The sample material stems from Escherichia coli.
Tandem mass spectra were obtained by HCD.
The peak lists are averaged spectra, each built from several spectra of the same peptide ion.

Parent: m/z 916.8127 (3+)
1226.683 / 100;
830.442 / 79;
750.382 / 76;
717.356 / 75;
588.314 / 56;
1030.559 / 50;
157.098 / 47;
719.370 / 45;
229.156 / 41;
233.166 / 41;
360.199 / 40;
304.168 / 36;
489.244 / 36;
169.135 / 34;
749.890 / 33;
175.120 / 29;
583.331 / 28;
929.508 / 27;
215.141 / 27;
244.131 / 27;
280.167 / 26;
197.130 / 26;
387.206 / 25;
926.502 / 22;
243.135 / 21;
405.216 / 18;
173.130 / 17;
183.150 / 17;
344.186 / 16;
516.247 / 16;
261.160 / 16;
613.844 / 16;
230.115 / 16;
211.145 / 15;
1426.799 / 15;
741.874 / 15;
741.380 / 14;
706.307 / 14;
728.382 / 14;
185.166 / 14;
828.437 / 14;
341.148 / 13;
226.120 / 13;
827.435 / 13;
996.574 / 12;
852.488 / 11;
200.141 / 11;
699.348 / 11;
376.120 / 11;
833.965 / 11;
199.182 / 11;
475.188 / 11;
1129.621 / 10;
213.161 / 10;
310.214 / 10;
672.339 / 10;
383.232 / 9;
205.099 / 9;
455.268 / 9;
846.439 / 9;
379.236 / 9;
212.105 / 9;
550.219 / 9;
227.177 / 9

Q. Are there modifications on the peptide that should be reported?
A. Yes, record oxidation on M3.

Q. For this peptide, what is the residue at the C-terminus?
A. Arginine [R].

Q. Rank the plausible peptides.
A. VGM(ox)TRIFTEDGVSIPVTVIEVEANR
Reliability: very high

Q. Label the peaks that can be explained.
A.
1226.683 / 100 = y11;
830.442 / 79 = y7;
750.382 / 76 = ?;
717.356 / 75 = y6;
588.314 / 56 = y5;
1030.559 / 50 = y9;
157.098 / 47 = b2;
719.370 / 45 = ?;
229.156 / 41 = ?;
233.166 / 41 = ?;
360.199 / 40 = y3;
304.168 / 36 = ?;
489.244 / 36 = y4;
169.135 / 34 = ?;
749.890 / 33 = ?;
175.120 / 29 = y1;
583.331 / 28 = ?;
929.508 / 27 = y8;
215.141 / 27 = ?;
244.131 / 27 = GVS internal;
280.167 / 26 = ?;
197.130 / 26 = ?;
387.206 / 25 = ?;
926.502 / 22 = ?;
243.135 / 21 = ?;
405.216 / 18 = ?;
173.130 / 17 = ?;
183.150 / 17 = ?;
344.186 / 16 = ?;
516.247 / 16 = ?;
261.160 / 16 = ?;
613.844 / 16 = y11 2+;
230.115 / 16 = ?;
211.145 / 15 = ?;
1426.799 / 15 = y13;
741.874 / 15 = ?;
741.380 / 14 = ?;
706.307 / 14 = ?;
728.382 / 14 = ?;
185.166 / 14 = ?;
828.437 / 14 = ?;
341.148 / 13 = ?;
226.120 / 13 = GVS-H2O internal;
827.435 / 13 = ?;
996.574 / 12 = ?;
852.488 / 11 = ?;
200.141 / 11 = ?;
699.348 / 11 = y6-H2O;
376.120 / 11 = ?;
833.965 / 11 = ?;
199.182 / 11 = ?;
475.188 / 11 = ?;
1129.621 / 10 = y10;
213.161 / 10 = ?;
310.214 / 10 = IPV internal;
672.339 / 10 = ?;
383.232 / 9 = ?;
205.099 / 9 = ?;
455.268 / 9 = ?;
846.439 / 9 = ?;
379.236 / 9 = ?;
212.105 / 9 = ?;
550.219 / 9 = ?;
227.177 / 9 = ?

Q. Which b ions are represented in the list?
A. b2.